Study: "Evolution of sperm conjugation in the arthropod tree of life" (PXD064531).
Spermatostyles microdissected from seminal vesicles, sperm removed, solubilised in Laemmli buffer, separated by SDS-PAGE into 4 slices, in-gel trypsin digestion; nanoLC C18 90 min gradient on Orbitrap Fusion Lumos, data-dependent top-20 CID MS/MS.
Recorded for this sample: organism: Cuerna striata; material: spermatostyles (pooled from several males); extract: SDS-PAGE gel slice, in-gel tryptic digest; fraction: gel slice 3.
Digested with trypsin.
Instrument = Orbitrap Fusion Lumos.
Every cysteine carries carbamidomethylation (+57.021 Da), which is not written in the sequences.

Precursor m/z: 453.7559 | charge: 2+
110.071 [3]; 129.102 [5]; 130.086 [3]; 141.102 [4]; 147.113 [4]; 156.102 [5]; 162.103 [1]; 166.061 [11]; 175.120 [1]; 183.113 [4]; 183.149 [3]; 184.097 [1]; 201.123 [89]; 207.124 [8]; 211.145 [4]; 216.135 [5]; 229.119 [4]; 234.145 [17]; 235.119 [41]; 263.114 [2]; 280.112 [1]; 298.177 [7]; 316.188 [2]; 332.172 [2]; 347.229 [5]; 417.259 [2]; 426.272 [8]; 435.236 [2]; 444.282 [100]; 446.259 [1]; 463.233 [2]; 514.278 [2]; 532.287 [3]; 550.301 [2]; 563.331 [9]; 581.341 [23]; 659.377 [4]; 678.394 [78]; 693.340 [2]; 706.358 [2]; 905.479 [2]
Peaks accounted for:
* 147.113 = y1+ +K
* 234.145 = y2+ +S
* 347.229 = y3+ +L
* 444.282 = y4+ +P
* 581.341 = y5+ +H
* 678.394 = y6+ +P
* 229.119 = b2+ +DI
* 463.233 = b4+ +PH
* 129.102 = y1-H2O+
* 130.086 = y1-NH3+
* 216.135 = y2-H2O+
* 426.272 = y4-H2O+
* 563.331 = y5-H2O+
* 201.123 = a2+
* 298.177 = a3+
* 435.236 = a4+
* 183.149 = IP-CO internal
* 207.124 = PH-CO internal
* 211.145 = IP internal
* 235.119 = PH internal
* 332.172 = PHP internal
* 532.287 = PHPLS internal
* 110.071 = immonium H
Assignment: DIPHPLSK [0.99]
Matched intensity: 90%
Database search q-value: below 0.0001
Protein: Uncharacterized protein (g.16097, A0A1B6G5A7)
Location: 155-162
Precursor neutral mass: 905.497 Da
Order not shown by the fragments: D1-I2